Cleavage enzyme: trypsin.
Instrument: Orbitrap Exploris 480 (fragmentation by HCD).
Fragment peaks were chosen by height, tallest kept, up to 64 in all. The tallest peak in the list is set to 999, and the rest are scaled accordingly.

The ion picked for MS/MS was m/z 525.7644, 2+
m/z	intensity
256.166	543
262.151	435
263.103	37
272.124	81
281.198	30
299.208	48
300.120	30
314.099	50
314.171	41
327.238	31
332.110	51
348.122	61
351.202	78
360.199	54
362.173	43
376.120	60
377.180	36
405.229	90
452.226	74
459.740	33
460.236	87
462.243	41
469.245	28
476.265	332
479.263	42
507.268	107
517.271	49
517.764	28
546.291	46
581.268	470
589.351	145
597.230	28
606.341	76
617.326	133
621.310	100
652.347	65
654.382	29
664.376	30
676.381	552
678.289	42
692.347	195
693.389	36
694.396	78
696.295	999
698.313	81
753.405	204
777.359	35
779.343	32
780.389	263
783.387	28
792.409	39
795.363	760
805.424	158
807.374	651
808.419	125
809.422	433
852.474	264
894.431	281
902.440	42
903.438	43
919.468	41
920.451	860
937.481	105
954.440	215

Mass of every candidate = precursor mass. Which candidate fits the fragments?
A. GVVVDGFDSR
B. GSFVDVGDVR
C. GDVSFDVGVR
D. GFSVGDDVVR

Answer: A

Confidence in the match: near certain, 99%
Identified fragments: b3 256.17; y2 262.15; internal VDG 272.12; internal VVD 314.17; y3 377.18; y5 581.27; y6-H2O 678.29; y6 696.30; y7-H2O 777.36; y7 795.36; y8 894.43
Probably mixed in: LQDTIQGFK (2+, m/z 525.29): y3 351.20; y4 479.26; y6 693.39; y7 808.42